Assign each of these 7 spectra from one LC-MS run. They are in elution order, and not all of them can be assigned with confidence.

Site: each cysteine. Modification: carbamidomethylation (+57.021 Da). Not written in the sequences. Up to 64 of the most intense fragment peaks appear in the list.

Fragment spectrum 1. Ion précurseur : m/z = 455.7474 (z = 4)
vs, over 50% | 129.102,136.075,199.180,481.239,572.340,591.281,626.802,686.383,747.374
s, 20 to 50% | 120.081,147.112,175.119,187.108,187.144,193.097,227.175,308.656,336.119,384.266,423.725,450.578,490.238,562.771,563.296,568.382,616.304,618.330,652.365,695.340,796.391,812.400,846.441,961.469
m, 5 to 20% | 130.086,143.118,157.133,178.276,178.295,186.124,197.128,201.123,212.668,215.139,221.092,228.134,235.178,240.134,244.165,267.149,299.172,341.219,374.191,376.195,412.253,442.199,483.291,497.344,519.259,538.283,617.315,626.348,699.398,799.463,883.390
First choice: ALAAAGYDVEKNNSRIK
How sure: fairly high, 90%
Close rivals: n/a
Molecular formula: C78H130N24O26 | Theoretical neutral mass: 1818.9588 Da | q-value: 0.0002
Marked peaks:
  129.10 y1-H2O
  136.08 immonium Y
  747.37 y13(2+)
  618.33 b7
  147.11 y1
  961.47 b10
  157.13 a2
  130.09 y1-NH3

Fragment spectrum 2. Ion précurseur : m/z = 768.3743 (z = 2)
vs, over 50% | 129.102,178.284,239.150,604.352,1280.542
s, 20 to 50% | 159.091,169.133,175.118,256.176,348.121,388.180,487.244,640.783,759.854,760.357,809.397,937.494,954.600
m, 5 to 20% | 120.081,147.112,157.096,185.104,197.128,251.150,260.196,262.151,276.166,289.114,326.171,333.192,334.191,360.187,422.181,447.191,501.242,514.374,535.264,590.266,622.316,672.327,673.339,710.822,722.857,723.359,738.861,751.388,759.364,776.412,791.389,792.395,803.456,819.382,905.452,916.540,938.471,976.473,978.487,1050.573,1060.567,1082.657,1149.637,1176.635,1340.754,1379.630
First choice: VRPGFCFHLCSR
How sure: high, 99%
Close rivals: n/a
Molecular formula: C67H102N22O16S2 | Theoretical neutral mass: 1534.7286 Da | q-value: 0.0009
Marked peaks:
  239.15 b2-NH3
  175.12 y1
  640.78 y10(2+)
  256.18 b2
  760.36 precursor-NH3(2+) 13C
  759.85 precursor-NH3(2+)
  759.36 precursor-H2O(2+)
  120.08 immonium F
  501.24 b8(2+)
  262.15 y2
  819.38 y6
  672.33 y5
  535.26 y4
  422.18 y3

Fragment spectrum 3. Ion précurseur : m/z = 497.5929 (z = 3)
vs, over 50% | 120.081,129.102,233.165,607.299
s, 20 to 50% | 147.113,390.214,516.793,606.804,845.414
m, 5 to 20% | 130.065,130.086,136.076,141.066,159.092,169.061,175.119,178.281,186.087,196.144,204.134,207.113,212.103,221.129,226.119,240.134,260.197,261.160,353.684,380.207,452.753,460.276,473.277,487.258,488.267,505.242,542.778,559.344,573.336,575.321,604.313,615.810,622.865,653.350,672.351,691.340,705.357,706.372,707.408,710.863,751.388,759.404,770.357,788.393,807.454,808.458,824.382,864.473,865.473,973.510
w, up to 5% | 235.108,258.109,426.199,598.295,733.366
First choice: FLQEKGPSVDWGK
How sure: high, 99%
Close rivals: n/a
Molecular formula: C69H103N17O20 | Theoretical neutral mass: 1489.7565 Da | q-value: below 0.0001
Marked peaks:
  120.08 immonium F
  129.10 y1-H2O
  233.17 a2
  607.30 y11-NH3(2+)
  606.80 y11-H2O(2+)
  390.21 y3
  147.11 y1
  845.41 y8
  672.35 y12(2+)
  204.13 y2
  130.09 y1-NH3
  159.09 immonium W
  261.16 b2
  505.24 y4
  788.39 y7
  615.81 y11(2+)
  487.26 y9(2+)
  691.34 y6
  973.51 y9
  604.31 y5
  258.11 int QE

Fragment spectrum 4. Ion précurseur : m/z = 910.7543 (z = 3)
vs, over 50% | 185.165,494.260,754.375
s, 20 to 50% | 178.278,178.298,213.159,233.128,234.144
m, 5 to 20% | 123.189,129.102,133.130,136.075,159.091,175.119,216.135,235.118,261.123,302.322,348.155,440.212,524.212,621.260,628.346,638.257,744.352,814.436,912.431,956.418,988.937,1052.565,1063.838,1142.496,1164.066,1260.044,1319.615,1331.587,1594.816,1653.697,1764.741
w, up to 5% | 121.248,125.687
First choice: IVLNGHEEQNHESTWSDPYPYSK
How sure: fairly high, 90%
Close rivals: n/a
Molecular formula: C121H172N32O41 | Theoretical neutral mass: 2729.2358 Da | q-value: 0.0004
Marked peaks:
  494.26 y4
  754.38 y6
  185.17 a2
  213.16 b2
  234.14 y2
  233.13 int PY-CO
  129.10 y1-H2O
  261.12 int PY
  348.16 int PYS
  988.94 b17(2+)
  136.08 immonium Y
  216.14 y2-H2O
  159.09 immonium W
  744.35 b13(2+)
  524.21 int HEEQ

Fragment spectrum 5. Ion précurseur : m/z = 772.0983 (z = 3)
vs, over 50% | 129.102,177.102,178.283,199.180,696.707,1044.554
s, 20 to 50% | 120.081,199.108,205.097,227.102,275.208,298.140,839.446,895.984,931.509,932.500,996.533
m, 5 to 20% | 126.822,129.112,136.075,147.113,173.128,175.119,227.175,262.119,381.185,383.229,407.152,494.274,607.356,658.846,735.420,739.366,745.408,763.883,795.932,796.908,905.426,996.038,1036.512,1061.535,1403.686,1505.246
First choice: LIPEALSTSQERAGMSLAALKK
How sure: fairly high, 90%
Close rivals: n/a
Molecular formula: C100H176N28O32S | Theoretical neutral mass: 2313.2726 Da | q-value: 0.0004
Marked peaks:
  129.10 y1-H2O
  696.71 y20(3+)
  1044.55 y20(2+)
  199.18 a2
  931.51 y18(2+)
  298.14 int PEA
  839.45 y16(2+)
  895.98 y17(2+)
  996.53 y19(2+) 13C
  275.21 y2
  795.93 y15(2+)
  996.04 y19(2+)
  147.11 y1
  129.11 immonium R
  745.41 y14(2+)
  227.18 b2

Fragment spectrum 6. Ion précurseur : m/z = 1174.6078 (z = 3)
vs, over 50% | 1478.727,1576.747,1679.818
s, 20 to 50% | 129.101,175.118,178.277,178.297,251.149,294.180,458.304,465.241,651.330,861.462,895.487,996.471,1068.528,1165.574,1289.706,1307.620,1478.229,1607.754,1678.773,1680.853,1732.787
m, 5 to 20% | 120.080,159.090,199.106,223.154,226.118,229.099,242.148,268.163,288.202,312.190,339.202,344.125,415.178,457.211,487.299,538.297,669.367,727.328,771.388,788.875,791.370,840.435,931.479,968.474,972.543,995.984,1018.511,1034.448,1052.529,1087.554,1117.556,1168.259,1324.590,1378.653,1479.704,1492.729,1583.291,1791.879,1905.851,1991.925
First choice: HLVDPIDDIFLAAQKIPGISSTGVGDGGNELGMGK
How sure: low, 60%
Close rivals: anything else (low, 40%)
Marked peaks:
  1679.82 b34-NH3(2+)
  1732.79 y19
  129.10 y1-H2O
  895.49 b16(2+)
  251.15 b2
  465.24 b4
  1165.57 b10
  223.15 a2
  1018.51 b9
  972.54 b18(2+)
  120.08 immonium F
  268.16 int IPG
  1034.45 y11

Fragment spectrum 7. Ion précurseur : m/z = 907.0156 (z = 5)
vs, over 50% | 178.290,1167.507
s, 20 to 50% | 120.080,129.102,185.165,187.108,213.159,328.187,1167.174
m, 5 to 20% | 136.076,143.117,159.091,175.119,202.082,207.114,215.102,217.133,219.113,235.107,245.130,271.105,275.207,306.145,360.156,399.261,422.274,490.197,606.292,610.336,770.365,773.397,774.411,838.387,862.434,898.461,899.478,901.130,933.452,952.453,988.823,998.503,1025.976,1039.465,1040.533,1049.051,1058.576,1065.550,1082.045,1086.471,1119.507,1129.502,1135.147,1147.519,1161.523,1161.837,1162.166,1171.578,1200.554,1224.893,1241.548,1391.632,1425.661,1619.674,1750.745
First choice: VLDVSNSFAVPFDEDDKDDSVWFLDHDYLENMYGMFKK
How sure: fairly high, 90%
Close rivals: n/a
Molecular formula: C206H292N46O66S2 | Theoretical neutral mass: 4530.0348 Da | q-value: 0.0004
Marked peaks:
  1167.51 y28(3+) 13C
  1167.17 y28(3+)
  185.17 a2
  328.19 b3
  120.08 immonium F
  129.10 y1-H2O
  213.16 b2
  136.08 immonium Y
  159.09 immonium W
  773.40 y6
  838.39 y13(2+)
  610.34 y5
  275.21 y2
  1025.98 y16(2+)
  360.16 int PFD
  1147.52 y9
  952.45 y15(2+)
  306.15 int SFA
  1129.50 y9-H2O
  862.43 b8
  933.45 b9
  422.27 y3
  1619.67 y26-NH3(2+)

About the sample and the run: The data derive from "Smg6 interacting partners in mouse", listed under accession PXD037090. The analysed material came from Mus musculus. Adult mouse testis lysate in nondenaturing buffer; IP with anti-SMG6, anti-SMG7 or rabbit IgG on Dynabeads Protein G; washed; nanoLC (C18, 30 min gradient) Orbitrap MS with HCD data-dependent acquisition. The sample: material: chromatoid body from testis; genotype: Smg6 germ-cell conditional knockout (Ngn3-Cre); extract: DDX4 immunoprecipitation (chromatoid body isolation). Proteins were subjected to digestion with trypsin. Instrument: LTQ Orbitrap Elite; fragmentation: HCD.